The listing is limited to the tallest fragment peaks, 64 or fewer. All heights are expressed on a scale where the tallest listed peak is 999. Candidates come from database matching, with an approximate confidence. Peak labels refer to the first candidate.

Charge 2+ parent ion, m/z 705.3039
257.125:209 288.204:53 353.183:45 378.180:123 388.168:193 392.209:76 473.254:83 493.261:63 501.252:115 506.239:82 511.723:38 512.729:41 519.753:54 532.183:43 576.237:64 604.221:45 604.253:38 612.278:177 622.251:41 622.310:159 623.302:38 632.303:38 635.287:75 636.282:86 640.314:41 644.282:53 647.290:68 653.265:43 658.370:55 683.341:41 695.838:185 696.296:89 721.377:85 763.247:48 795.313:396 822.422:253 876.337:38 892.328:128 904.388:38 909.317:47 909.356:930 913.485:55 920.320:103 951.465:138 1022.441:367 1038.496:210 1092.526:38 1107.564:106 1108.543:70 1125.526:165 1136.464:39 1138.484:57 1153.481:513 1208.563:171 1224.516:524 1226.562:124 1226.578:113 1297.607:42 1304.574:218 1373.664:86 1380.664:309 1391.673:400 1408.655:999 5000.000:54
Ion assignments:
378.180 → y3 +AC[Carbamidomethyl]K
506.239 → y4 +Q
635.287 → y5 +E
795.313 → y6 +C[Carbamidomethyl]
909.356 → y7 +N
1022.441 → y8 +I
511.723 → y8^2+
1153.481 → y9 +M
1224.516 → y10 +A
257.125 → b3 +NAA
388.168 → b4 +M
501.252 → b5 +I
892.328 → y7-17
1136.464 → y9-17
604.253 → y10-17^2+
473.254 → a5
696.296 → parent-18^2+
532.183 → NC[Carbamidomethyl]EQ internal
Possible identities:
  NAAMINC[Carbamidomethyl]EQAC[Carbamidomethyl]K (0.99)
Monoisotopic mass: 1408.5897 Da; Precursor error: +2.5 ppm; Explained intensity: 42%; Bond coverage: 8 of 11; Neutral mass: 1408.593 Da; Order not fixed by the main ion series: N1-A2, A10-K12

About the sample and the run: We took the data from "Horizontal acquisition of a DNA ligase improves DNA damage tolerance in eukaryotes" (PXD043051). Origin (species): Adineta vaga. Sample conditions: material: whole animal soluble protein extract. Digestion was done with trypsin. MS/MS acquired on timsTOF Pro.